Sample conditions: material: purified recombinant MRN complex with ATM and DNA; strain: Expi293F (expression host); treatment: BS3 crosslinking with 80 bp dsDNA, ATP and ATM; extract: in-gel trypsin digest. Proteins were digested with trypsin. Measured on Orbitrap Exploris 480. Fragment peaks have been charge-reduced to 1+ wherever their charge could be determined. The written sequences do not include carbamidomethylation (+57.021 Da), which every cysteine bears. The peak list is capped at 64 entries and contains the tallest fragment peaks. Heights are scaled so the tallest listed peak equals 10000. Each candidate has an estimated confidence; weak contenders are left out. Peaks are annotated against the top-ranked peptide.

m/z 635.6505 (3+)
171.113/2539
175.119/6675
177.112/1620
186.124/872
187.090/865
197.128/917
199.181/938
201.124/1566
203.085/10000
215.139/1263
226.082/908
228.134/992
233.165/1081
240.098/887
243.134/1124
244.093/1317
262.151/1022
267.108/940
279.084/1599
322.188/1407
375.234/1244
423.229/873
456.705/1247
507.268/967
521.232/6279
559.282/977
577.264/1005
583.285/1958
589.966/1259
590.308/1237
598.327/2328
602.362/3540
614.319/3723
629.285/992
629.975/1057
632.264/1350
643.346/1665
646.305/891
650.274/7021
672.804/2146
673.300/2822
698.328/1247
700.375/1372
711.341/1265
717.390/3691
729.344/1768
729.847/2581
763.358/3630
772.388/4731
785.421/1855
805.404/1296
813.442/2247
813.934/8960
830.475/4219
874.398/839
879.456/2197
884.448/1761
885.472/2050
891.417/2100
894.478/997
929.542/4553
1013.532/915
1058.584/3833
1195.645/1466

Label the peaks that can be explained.
y(1) +R at 175.119, y(2) +S at 262.151, y(3) +I at 375.234, y(5) +NL at 602.362, y(6) +N[Deamidated] at 717.390, y(7) +L at 830.475, y(8) +V at 929.542, y(9) +E at 1058.584, y(10) +H at 1195.645, y(10)^2 at 598.327, y(12)^2 +GF at 700.375, y(14)^2 +GL at 785.421, y(15)^2 +G at 813.934, y(16)^2 +M at 879.456, b(2) +M[Oxidation]M at 279.084, y(7)-17 at 813.442, b(7)-64 at 646.305, parent-64^3 at 614.319, parent-17^3 at 629.975, int(GGL) at 228.134

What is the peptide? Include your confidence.
1. M[Oxidation]MGGLGFHEVLN[Deamidated]NLISR 85%
2. MM[Oxidation]GGLGFHEVLN[Deamidated]NLISR 10%
Too few site-determining ions to place the modification firmly.

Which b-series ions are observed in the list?
b2.

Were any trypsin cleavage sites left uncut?
None.